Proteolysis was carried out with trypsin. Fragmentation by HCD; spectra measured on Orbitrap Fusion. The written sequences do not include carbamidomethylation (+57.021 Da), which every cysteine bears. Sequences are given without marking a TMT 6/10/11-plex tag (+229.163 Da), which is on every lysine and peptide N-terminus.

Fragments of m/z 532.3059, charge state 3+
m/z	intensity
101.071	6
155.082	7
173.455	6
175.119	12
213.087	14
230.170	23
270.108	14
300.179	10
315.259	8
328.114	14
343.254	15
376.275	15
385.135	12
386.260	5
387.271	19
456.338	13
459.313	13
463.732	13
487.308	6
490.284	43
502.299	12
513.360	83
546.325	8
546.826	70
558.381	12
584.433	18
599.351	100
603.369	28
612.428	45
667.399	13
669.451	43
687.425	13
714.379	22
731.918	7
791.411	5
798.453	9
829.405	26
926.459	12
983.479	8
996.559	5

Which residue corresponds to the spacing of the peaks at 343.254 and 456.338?
The gap comes to 113.084. The residue that fits is leucine or isoleucine (L/I), residue mass 113.084.

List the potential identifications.
ILGVGPDDPDLVR
P(correct): 0.99

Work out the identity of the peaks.
int GP (155.082); y1 (175.119); int PD (213.087); intact tag (230.170); int GPD (270.108); y5++ (300.179); a1 (315.259); int PDD (328.114); b1 (343.254); int GPDD (385.135); y3 (387.271); b2 (456.338); y8++ (463.732); y4 (502.299); b3 (513.360); a4 (584.433); y5 (599.351); b4 (612.428); b5 (669.451); y6 (714.379); y7 (829.405); y8 (926.459); y9 (983.479); b8 (996.559)

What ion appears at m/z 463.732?
m/z: 463.732 | Ion: y8++ | Description: the last 8 residues (PDDPDLVR), charge 2+

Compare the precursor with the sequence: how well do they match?
The deviation from the calculated m/z of 532.3049 is +1.9 ppm.